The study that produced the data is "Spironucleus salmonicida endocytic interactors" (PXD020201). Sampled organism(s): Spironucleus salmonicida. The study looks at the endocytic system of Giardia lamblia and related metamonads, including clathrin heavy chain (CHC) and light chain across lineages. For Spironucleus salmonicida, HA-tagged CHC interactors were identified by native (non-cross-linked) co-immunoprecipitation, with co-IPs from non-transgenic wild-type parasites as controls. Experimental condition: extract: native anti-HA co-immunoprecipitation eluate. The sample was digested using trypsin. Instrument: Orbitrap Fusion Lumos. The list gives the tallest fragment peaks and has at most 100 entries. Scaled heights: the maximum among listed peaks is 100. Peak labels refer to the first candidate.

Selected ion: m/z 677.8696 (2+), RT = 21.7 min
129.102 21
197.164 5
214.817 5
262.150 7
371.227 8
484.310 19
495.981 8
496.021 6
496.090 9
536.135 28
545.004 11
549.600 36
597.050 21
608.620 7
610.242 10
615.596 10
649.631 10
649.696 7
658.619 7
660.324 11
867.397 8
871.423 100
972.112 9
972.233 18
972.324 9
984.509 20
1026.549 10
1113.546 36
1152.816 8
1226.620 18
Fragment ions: y2 +SR at 262.150 | y6 at 660.324 | y8 +PN at 871.423 | y9 +L at 984.509 | y10 +E at 1113.546 | y11 +I at 1226.620 | b3 +KIE at 371.227 | b4 +L at 484.310
Assignment: KIELPNPTAESR [99%]
Modifications: none
Chemical formula: C58H99N17O20
Share of listed intensity explained: 45%
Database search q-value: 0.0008
Protein: 26S protease regulatory subunit 8 (SS50377_15189, V6LK21)
Location: 297-308
Taxon: Spironucleus salmonicida
Observed mass: 1353.725 Da
Order not fixed by the main ion series: P5-N6, P7-E10, S11-R12